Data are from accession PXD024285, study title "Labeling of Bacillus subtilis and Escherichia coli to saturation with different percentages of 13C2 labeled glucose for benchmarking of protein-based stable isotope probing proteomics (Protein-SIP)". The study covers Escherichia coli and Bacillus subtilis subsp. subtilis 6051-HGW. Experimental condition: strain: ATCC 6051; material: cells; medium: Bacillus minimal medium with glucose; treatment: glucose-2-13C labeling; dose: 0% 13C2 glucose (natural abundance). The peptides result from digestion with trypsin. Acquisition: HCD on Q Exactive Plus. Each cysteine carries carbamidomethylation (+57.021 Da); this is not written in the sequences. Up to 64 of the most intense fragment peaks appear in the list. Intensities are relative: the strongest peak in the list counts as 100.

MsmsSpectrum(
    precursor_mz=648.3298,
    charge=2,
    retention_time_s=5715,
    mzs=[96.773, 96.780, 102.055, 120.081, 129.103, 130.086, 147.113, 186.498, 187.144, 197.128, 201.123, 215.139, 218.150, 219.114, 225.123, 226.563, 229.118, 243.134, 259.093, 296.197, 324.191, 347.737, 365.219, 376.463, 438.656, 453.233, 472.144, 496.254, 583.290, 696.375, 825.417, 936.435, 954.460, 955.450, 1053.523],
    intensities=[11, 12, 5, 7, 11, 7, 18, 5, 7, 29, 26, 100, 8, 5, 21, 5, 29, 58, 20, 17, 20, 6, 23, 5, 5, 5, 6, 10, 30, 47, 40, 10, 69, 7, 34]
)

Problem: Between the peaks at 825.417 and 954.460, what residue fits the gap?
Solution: Gap: 129.043 | Match: glutamate (E) | Residue mass: 129.043

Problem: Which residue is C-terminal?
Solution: Lysine, K.

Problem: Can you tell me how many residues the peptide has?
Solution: It contains 11 residues.

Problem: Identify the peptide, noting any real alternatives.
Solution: ELVEELSMFAK
Confidence in the match: almost certain, 99%
Other candidates: none

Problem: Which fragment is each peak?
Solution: a2 215.139 | y8 954.460 | b2 243.134 | y6 696.375 | y7 825.417 | y9 1053.523 | y5 583.290 | int VE 229.118 | y2-NH3 201.123 | y3 365.219 | b2-H2O 225.123 | b3-H2O 324.191 | int EE 259.093 | y1 147.113 | y1-H2O 129.103 | y4 496.254 | y2 218.150 | immonium F 120.081 | y1-NH3 130.086 | b4-H2O 453.233 | a1 102.055 | int FA 219.114